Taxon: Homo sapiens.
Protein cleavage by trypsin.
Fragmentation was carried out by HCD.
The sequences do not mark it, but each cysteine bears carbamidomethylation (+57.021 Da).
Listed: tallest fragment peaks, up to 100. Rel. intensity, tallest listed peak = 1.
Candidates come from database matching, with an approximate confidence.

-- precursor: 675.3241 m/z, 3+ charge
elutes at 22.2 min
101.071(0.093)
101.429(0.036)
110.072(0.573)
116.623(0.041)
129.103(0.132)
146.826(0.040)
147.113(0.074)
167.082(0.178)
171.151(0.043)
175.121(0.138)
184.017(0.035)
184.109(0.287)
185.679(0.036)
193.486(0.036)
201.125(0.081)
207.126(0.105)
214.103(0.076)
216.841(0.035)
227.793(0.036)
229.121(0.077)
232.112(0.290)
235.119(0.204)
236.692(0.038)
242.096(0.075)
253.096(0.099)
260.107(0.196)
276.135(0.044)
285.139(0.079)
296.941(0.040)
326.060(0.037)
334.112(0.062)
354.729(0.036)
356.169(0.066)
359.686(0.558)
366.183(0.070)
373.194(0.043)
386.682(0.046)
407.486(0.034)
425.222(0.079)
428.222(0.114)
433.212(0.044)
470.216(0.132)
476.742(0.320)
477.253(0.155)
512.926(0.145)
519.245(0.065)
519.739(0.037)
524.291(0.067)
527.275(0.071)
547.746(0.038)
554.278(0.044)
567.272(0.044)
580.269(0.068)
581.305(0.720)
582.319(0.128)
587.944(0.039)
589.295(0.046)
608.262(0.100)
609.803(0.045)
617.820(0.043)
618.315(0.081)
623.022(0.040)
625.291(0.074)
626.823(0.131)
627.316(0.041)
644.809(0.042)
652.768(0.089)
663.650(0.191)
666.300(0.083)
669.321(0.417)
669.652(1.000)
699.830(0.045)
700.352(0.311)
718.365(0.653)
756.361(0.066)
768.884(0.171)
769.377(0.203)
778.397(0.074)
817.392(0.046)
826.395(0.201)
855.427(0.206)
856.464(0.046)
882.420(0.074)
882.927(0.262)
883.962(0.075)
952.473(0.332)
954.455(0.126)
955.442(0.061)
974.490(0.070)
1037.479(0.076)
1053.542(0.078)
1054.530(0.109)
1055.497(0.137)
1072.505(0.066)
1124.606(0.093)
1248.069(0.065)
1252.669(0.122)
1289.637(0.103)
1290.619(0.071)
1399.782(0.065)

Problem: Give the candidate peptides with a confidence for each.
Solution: QMLDHFQATPHHGVYSR, very strong

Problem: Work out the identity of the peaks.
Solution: 669.652 (precursor-NH3+++) | 581.305 (y5) | 718.365 (y6) | 110.072 (immonium H) | 359.686 (y6++) | 669.321 (precursor-H2O+++) | 952.473 (y8) | 476.742 (y8++) | 700.352 (y12++) | 232.112 (a2) | 882.927 (y15++) | 855.427 (y7) | 235.119 (int. PH) | 826.395 (y14++) | 260.107 (b2) | 768.884 (y13++) | 175.121 (y1) | 470.216 (b4-H2O) | 626.823 (y11++) | 428.222 (y7++) | 207.126 (int. PH-CO) | 608.262 (b5-NH3) | 253.096 (int. DH) | 101.071 (a1) | 618.315 (y11-NH3++) | 201.125 (int. LD-CO) | 425.222 (y3) | 285.139 (int. HF) | 1053.542 (y9) | 229.121 (int. LD) | 242.096 (b2-H2O) | 625.291 (b5) | 527.275 (y9++) | 366.183 (int. LDH) | 524.291 (y4) | 356.169 (b3-NH3) | 1072.505 (b9) | 386.682 (b6++) | 817.392 (y14-H2O++) | 554.278 (y10-NH3++) | 276.135 (int. FQ) | 617.820 (y11-H2O++) | 373.194 (b3) | 644.809 (b11-H2O++)

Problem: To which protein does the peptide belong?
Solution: Dipeptidyl peptidase 9 (DPP9, Q86TI2), residues 107 to 123.

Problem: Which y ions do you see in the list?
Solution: y1, y3, y4, y5, y6, y7, y8, y9, y11, y12, y13, y14 and y15.

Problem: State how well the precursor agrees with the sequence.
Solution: The calculated m/z is 675.3234, so the error is +1.1 ppm.